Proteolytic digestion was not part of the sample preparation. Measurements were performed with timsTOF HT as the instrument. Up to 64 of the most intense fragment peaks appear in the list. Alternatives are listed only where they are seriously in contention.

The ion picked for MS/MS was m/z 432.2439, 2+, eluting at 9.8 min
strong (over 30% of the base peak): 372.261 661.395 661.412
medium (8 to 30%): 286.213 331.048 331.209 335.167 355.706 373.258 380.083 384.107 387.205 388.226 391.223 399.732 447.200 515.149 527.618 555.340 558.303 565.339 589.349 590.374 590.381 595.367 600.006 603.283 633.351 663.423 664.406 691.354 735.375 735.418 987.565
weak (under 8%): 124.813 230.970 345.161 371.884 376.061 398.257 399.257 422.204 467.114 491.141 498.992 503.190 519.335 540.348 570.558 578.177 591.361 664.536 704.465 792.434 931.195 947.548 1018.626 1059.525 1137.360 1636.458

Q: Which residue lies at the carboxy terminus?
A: K, lysine.

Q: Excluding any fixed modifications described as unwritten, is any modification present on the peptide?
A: No, none.

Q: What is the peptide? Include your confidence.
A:
#1 AMAAFPKK - 0.99

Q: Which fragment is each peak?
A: 331.209 is y6 2+; 345.161 is b4; 372.261 is y3; 519.335 is y4; 590.374 is y5; 661.395 is y6; 792.434 is y7

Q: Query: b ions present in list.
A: b4.

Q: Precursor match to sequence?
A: Calculation gives m/z 432.2440, hence an error of -0.3 ppm.

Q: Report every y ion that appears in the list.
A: y3, y4, y5, y6 and y7.

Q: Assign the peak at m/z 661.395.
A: m/z 661.395 is identified as y6, representing the last 6 residues (AAFPKK), charge 1+.